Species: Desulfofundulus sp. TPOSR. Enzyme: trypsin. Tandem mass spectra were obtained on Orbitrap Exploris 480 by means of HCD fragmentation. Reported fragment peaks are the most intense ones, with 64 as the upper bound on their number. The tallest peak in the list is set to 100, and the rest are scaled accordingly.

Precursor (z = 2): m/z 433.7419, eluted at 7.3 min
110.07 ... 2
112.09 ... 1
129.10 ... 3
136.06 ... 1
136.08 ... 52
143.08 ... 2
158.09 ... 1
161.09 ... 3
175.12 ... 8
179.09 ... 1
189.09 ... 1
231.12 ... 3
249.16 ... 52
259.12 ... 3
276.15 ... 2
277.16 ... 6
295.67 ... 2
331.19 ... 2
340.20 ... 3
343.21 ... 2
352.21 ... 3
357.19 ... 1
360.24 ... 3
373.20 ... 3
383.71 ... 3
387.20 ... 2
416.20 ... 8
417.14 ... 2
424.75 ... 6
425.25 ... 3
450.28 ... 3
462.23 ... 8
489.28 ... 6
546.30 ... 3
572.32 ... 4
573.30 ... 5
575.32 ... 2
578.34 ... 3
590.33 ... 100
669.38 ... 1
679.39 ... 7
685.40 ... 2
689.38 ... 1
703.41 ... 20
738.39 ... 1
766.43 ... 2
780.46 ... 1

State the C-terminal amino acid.
K = lysine.

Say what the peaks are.
360.24 -> y3, 489.28 -> y4, 590.33 -> y5, 295.67 -> y5++, 703.41 -> y6, 352.21 -> y6++, 277.16 -> b2, 129.10 -> y1-H2O, 343.21 -> y3-NH3, 572.32 -> y5-H2O, 573.30 -> y5-NH3, 685.40 -> y6-H2O, 249.16 -> a2, 387.20 -> internal TER, 112.09 -> immonium R-NH3, 136.08 -> immonium Y

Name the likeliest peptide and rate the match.
YITERGK
Confidence in the match: secure

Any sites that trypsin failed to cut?
1 (after R5).

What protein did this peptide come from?
Small ribosomal subunit protein bS18 (rpsR, A0A6N7IVY9, Desulfofundulus thermobenzoicus), residues 36 to 42 (shared; other genes: 1).

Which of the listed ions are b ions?
b2.